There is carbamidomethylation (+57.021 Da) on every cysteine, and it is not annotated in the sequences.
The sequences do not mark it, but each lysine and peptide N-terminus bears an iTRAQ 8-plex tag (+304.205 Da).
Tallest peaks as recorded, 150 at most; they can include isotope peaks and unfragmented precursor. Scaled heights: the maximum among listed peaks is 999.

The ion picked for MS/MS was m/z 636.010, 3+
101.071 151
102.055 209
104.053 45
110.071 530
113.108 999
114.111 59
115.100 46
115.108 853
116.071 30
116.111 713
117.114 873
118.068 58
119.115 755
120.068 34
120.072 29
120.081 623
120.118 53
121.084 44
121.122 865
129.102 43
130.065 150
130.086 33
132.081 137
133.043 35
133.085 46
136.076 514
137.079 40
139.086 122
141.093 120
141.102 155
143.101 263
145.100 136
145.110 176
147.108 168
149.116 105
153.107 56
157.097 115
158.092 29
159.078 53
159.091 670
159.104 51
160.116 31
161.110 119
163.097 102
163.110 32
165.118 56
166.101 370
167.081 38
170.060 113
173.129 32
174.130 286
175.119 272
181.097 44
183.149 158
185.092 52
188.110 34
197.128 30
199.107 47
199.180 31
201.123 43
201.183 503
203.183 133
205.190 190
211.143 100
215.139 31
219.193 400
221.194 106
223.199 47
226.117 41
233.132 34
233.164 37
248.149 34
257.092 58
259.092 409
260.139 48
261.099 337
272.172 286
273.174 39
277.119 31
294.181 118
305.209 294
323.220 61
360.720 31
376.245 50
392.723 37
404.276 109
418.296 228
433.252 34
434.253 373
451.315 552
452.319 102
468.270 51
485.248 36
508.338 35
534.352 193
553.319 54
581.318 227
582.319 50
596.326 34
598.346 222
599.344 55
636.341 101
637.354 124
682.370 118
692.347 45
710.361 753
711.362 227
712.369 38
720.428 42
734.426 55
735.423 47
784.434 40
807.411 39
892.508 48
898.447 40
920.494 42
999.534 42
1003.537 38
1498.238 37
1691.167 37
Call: EFEPLTTWM(ox)K 99%
Mods: oxidation on M9; Theoretical neutral mass: 1905.0167 Da; Share of listed intensity explained: 49%; Protein: Endoplasmin (Hsp90, D2KQI8); Observed mass: 1905.008 Da
Ion assignments:
102.055 E immonium
104.053 M immonium
113.108 tag reporter
114.111 tag reporter
115.108 tag reporter
116.111 tag reporter
117.114 tag reporter
119.115 tag reporter
120.118 tag reporter
121.122 tag reporter
159.091 W immonium
305.209 whole tag
360.720 y3-CH4SO^2
392.723 y3^2
434.253 b1
451.315 y1
452.319 y1 isotope
485.248 y5-NH3^2
534.352 y2-CH4SO
553.319 a2
581.318 b2
582.319 b2 isotope
598.346 y2
599.344 y2 isotope
682.370 a3
692.347 b3-H2O
710.361 b3
711.362 b3 isotope
712.369 b3 2nd isotope
720.428 y3-CH4SO
784.434 y3
807.411 b4
920.494 b5
1003.537 b6-H2O

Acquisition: The digestion used trypsin. Spectrometer: Q Exactive.